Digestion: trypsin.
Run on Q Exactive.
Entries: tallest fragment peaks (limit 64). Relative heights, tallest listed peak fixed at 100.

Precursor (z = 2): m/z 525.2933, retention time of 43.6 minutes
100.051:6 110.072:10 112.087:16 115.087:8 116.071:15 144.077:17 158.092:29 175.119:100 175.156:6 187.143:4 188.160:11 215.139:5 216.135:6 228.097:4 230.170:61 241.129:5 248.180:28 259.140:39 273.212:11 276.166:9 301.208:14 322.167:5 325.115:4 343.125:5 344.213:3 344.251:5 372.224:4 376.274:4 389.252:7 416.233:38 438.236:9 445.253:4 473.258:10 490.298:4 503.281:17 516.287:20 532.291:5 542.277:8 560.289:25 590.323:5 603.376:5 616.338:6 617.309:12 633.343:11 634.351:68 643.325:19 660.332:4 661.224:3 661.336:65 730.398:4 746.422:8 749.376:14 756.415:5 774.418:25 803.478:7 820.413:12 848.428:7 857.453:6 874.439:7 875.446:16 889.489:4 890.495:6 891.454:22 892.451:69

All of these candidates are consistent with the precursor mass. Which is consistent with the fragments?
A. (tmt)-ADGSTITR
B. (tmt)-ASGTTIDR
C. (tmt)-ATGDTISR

(tmt)-ADGSTITR, listed as A.

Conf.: confident
Ion assignments: [(175.12, "y1"), (276.17, "y2"), (389.25, "y3"), (490.30, "y4"), (634.35, "y6"), (749.38, "y7"), (301.21, "b1"), (416.23, "b2"), (473.26, "b3"), (560.29, "b4"), (661.34, "b5"), (774.42, "b6"), (158.09, "y1-NH3"), (259.14, "y2-NH3"), (372.22, "y3-NH3"), (616.34, "y6-H2O"), (542.28, "b4-H2O"), (643.33, "b5-H2O"), (756.42, "b6-H2O"), (857.45, "b7-H2O"), (273.21, "a1"), (532.29, "a4"), (633.34, "a5"), (746.42, "a6"), (516.29, "precursor-H2O++"), (187.14, "int(TI-CO)"), (215.14, "int(TI)"), (112.09, "immonium R-NH3"), (230.17, "tag ion")]